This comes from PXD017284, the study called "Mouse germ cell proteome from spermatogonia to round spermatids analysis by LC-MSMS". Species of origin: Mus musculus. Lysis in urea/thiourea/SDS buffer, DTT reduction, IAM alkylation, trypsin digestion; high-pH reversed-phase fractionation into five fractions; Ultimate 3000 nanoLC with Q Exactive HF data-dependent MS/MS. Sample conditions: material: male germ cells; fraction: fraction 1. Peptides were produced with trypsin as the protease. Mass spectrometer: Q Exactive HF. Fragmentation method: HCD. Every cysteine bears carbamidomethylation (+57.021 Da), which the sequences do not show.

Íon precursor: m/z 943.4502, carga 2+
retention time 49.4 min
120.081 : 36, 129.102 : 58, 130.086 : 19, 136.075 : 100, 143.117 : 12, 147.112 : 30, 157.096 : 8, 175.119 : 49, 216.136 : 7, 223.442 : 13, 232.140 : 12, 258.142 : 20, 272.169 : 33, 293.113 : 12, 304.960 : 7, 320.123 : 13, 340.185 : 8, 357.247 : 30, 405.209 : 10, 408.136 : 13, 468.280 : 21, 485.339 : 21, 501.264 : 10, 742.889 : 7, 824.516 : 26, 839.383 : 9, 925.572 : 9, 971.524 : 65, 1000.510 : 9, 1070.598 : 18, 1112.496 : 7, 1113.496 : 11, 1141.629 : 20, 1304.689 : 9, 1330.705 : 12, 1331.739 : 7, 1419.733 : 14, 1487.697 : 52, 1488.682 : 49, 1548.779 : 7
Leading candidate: SSYEDYTDTPLEKPLK
How sure: 99%
Calculated mass: 1884.8993 Da; Precursor mass error: -7.1 ppm; Bonds covered: 9 of 15; Protein: Bromodomain-containing protein 9 (Brd9, Q3UQU0); Taxon: Mus musculus; Observed mass: 1884.886 Da
Fragment matches:
ion	m/z
y1-H2O	129.102
y1-NH3	130.086
imm Y	136.075
y1	147.112
b3-H2O	320.123
internal PLE	340.185
y3	357.247
internal YED	408.136
internal PLEK	468.280
y4	485.339
y7	824.516
y8	925.572
y10	1141.629
y11	1304.689
y12	1419.733
y13	1548.779